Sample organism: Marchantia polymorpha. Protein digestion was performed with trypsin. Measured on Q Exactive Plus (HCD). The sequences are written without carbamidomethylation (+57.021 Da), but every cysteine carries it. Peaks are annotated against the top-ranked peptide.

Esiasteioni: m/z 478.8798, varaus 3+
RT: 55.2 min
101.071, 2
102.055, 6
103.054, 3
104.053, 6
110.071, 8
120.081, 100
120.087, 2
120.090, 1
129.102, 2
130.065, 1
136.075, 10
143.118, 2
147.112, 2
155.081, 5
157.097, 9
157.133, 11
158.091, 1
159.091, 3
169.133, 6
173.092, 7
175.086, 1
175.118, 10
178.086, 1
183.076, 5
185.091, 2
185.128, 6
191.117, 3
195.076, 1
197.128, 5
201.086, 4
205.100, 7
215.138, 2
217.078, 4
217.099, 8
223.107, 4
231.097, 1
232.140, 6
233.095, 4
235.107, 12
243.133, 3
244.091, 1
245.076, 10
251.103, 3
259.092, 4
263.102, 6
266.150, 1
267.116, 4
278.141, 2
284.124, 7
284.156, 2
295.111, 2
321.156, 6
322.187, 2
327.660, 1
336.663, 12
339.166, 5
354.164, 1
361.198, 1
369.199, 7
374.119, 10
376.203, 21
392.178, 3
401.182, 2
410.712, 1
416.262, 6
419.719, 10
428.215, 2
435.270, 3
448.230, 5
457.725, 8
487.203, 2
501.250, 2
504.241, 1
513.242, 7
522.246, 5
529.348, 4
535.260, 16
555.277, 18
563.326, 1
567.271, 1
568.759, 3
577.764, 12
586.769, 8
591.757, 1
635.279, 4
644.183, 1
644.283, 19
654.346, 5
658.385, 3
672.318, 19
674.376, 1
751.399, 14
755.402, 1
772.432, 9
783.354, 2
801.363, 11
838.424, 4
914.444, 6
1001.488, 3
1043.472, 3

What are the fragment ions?
E immonium = 102.06 | H immonium = 110.07 | F immonium = 120.08 | y1-NH3 = 158.09 | W immonium = 159.09 | y1 = 175.12 | EL-CO internal = 215.14 | EE-CO internal = 231.10 | a2 = 235.11 | EL internal = 243.13 | DE internal = 245.08 | EE internal = 259.09 | b2 = 263.10 | y5-H2O++ = 327.66 | y5++ = 336.66 | y2 = 361.20 | DEE internal = 374.12 | y6-H2O++ = 392.18 | y6++ = 401.18 | y3 = 448.23 | y7++ = 457.73 | DEEL internal = 487.20 | y8-H2O++ = 513.24 | y8++ = 522.25 | y4 = 535.26 | y9-H2O++ = 577.76 | y9++ = 586.77 | y10-H2O++ = 635.28 | y10++ = 644.28 | y5 = 672.32 | y6-H2O = 783.35 | y6 = 801.36 | y7 = 914.44

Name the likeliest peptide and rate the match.
FDEELEHSSWR
Confidence: 99%
Likely also present: EATMYSPVWHGR (3+, m/z 478.56): b2 = 201.09 | y2 = 232.14 | y3 = 369.20 | y4 = 555.28 | y5 = 654.35 | y6 = 751.40 | y7 = 838.42 | y8 = 1001.49